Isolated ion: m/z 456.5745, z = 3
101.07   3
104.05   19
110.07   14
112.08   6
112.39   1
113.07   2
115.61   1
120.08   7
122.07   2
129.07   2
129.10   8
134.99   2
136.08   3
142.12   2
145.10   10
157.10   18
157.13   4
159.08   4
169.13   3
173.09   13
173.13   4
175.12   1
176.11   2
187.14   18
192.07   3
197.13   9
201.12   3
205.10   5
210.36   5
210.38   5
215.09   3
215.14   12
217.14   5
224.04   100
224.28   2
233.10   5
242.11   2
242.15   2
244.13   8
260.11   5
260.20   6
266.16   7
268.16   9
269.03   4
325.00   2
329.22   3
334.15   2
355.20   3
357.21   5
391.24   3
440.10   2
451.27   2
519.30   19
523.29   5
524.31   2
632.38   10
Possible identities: {"TMTASLMLGAMLK": "confident, 99%"}
Modifications: none | Monoisotopic mass: 1366.7023 Da | Precursor error: -0.4 ppm | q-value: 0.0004 | From protein: 33 kDa chaperonin (hslO, P37565) | Species: Bacillus subtilis | Measured neutral mass: 1366.702 Da
Fragment matches: 260.20: y2+; 391.24: y3+; 519.30: y5+; 632.38: y6+; 233.10: b2+; 334.15: b3+; 129.10: y1-H2O+; 215.09: b2-H2O+; 205.10: a2+; 104.05: imm(M)

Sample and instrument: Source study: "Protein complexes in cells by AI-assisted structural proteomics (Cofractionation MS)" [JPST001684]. The sample under study is from Bacillus subtilis subsp. subtilis str. 168. The sample: strain: 168. The enzyme used for digestion was trypsin. Source instrument: Q Exactive.